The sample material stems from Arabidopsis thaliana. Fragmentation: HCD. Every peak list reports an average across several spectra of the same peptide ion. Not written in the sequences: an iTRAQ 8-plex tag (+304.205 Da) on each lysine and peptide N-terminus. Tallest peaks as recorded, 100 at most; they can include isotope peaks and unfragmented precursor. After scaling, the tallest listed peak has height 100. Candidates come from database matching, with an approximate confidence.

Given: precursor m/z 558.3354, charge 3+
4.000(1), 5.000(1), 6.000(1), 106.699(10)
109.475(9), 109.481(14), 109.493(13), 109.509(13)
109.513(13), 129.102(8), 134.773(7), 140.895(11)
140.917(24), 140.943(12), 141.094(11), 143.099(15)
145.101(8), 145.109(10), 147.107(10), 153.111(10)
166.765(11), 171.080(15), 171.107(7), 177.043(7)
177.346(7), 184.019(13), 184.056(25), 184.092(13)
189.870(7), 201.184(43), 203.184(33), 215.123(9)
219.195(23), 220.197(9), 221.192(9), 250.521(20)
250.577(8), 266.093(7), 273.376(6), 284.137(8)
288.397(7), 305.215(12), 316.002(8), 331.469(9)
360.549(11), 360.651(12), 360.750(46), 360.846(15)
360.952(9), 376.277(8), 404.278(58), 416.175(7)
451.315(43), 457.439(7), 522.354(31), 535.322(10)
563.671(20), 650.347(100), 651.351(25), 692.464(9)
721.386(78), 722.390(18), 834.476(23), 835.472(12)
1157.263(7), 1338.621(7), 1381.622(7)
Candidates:
1. VMDALFGLAK (0.99)
Chemical formula: C63[13C]14H129N17[15N]2O19S
Calculated monoisotopic mass: 1671.9843 Da
Bonds covered: 8 of 9
Protein: Probable cytosolic oligopeptidase A (CYOP, Q949P2)
Position in protein: 371-380
Taxon: Arabidopsis thaliana
Order taken from the database: G7-L8
Peak labels:
- y1, 451.315
- y2, 522.354
- y4, 692.464
- b1, 404.278
- b2, 535.322
- b3, 650.347
- b4, 721.386
- b5, 834.476
- cleaved tag, 305.215
- b3 13C, 651.351
- b4 13C, 722.390
- b5 13C, 835.472